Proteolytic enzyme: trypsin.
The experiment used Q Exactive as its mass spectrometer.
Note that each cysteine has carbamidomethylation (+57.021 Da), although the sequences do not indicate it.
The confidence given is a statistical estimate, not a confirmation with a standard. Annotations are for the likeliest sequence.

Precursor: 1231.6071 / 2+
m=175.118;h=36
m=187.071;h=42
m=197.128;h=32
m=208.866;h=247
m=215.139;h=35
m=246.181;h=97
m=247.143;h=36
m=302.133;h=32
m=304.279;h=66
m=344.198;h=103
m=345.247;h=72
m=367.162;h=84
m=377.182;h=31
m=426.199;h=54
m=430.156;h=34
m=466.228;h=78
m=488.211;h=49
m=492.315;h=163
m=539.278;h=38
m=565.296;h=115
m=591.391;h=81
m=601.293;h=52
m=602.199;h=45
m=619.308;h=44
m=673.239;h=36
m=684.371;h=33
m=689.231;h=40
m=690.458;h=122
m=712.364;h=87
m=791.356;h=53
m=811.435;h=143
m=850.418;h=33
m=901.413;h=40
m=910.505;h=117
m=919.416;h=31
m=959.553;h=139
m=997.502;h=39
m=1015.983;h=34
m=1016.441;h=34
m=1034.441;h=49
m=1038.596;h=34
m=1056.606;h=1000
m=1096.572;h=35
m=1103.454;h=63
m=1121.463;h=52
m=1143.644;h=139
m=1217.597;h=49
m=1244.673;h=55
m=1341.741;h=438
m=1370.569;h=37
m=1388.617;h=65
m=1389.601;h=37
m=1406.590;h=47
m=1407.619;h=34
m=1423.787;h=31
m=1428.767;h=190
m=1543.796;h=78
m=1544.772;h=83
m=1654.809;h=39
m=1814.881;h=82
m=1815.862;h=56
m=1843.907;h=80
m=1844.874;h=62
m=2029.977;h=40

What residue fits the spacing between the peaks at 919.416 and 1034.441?
Here the gap is 115.025, a match for aspartate (D) with its residue mass of 115.027.

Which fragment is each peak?
246.181: y2 +VK
345.247: y3 +V
492.315: y4 +F
591.391: y5 +V
690.458: y6 +V
959.553: y9 +PGD
1056.606: y10 +P
1143.644: y11 +S
1244.673: y12 +T
1341.741: y13 +P
1428.767: y14 +S
1543.796: y15 +D
1843.907: y18 +GDQ
2029.977: y20 +GE
215.139: b2 +IT
619.308: b6
791.356: b8 +GD
919.416: b9 +Q
1034.441: b10 +D
1121.463: b11 +S
1406.590: b14 +PTS
1038.596: y10-H2O
1654.809: y16-NH3
197.128: b2-H2O
344.198: b3-H2O
601.293: b6-H2O
901.413: b9-H2O
1016.441: b10-H2O
1103.454: b11-H2O
187.071: internal-GE
247.143: internal-VF
367.162: internal-PPGD
377.182: internal-TFAG
430.156: internal-EGDQ
466.228: internal-PPGDV
565.296: internal-PPGDVV

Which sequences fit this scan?
ITFAGEGDQDSPTSPPGDVVFVVK (0.99)